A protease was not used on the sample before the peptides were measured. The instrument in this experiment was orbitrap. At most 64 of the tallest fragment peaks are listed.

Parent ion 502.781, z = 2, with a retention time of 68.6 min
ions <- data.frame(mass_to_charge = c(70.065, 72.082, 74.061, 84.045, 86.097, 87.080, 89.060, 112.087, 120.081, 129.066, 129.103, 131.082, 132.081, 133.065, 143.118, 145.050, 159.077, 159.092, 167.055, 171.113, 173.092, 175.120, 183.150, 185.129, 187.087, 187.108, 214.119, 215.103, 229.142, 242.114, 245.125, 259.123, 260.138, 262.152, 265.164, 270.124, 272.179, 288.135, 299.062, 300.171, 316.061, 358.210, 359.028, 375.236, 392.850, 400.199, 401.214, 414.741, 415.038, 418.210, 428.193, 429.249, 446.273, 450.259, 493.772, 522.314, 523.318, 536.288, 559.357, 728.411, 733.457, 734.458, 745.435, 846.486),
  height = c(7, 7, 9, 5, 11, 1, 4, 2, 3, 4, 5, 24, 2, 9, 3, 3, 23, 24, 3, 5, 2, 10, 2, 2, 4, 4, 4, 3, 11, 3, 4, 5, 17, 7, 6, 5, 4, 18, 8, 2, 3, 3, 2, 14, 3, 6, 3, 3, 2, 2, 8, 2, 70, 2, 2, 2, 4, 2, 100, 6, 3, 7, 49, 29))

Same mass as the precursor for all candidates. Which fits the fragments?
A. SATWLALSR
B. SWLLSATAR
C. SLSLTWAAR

A (SATWLALSR). Per candidate, the matched b and y ions number 8 for A, 1 for B and 1 for C.

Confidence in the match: 0.99
Peak assignments: y5+ = 559.357 | y4+ = 446.273 | y6+ = 745.435 | y7+ = 846.486 | imm W = 159.092 | a2+ = 131.082 | b2+ = 159.077 | internal TW = 288.135 | internal TW-CO = 260.138 | y3+ = 375.236 | imm L/I = 86.097 | y1+ = 175.120 | imm T = 74.061 | b4-H2O+ = 428.193 | y2+ = 262.152 | y6-NH3+ = 728.411 | internal TW-H2O = 270.124 | internal WL-CO = 272.179 | y2-NH3+ = 245.125 | y7-H2O++ = 414.741 | b3-H2O+ = 242.114 | y3-NH3+ = 358.210 | y8-H2O++ = 450.259 | precursor-H2O++ = 493.772 | y4-NH3+ = 429.249 | internal LA = 185.129 | imm R-NH3 = 112.087 | internal AT = 173.092 | internal WL = 300.171